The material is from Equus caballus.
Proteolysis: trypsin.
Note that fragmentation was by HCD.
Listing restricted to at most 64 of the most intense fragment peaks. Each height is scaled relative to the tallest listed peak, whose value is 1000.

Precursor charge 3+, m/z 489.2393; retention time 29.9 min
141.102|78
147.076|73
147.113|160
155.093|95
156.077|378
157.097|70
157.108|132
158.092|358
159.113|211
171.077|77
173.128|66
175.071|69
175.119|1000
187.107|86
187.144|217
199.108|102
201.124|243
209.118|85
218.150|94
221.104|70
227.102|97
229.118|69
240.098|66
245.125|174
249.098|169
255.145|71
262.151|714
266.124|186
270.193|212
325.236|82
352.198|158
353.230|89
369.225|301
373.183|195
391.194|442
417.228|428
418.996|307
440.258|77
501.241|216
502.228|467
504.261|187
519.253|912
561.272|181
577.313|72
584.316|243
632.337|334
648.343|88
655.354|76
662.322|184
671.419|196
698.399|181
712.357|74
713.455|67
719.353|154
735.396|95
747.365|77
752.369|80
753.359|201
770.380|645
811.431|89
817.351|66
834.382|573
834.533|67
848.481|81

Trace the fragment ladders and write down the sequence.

The uncharged mass of the precursor at m/z 489.2393 (3+) is 1464.696 Da.

y ions in order from the C-terminus, measured from water plus a proton (19.018):
y1 175.119: +156.101 = R
y2 262.151: +87.032 = S
y3 391.194: +129.043 = E
y4 519.253: +128.059 = Q
y5 632.337: +113.084 = L/I
y6 747.365: +115.028 = D
Step from the final y ion to the whole peptide (MH+): 718.34 = a gap of unknown composition

b ions, from the N-terminus, starting at a proton (1.007):
b2 270.193: +269.186 = maybe L/I + R; order not shown
b3 417.228: +147.035 = M(+15.99)
b4 504.261: +87.033 = S
b6 719.353: +215.092 = maybe N + T, or Q + S; order not shown
b7 834.382: +115.029 = D

Result: <269.186>M(ox)S<215.092>DLQESR, incomplete where a mass is shown. Any L could be I.

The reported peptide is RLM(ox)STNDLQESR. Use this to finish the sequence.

269.186: RL, 269.185 by calculation
215.092: TN, 215.091 by calculation
Its calculated mass is 1464.699 Da, and the precursor gives 1464.696.

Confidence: 99%
Peaks accounted for:
175.119 y1
262.151 y2
391.194 y3
519.253 y4
632.337 y5
747.365 y6
270.193 b2
417.228 b3
209.118 b3^2
504.261 b4
719.353 b6
834.382 b7
157.108 y1-H2O
158.092 y1-NH3
245.125 y2-NH3
373.183 y3-H2O
501.241 y4-H2O
502.228 y4-NH3
353.230 b3-CH4SO
655.354 b6-CH4SO
770.380 b7-CH4SO
817.351 b7-NH3
201.124 internal DL-CO
229.118 internal DL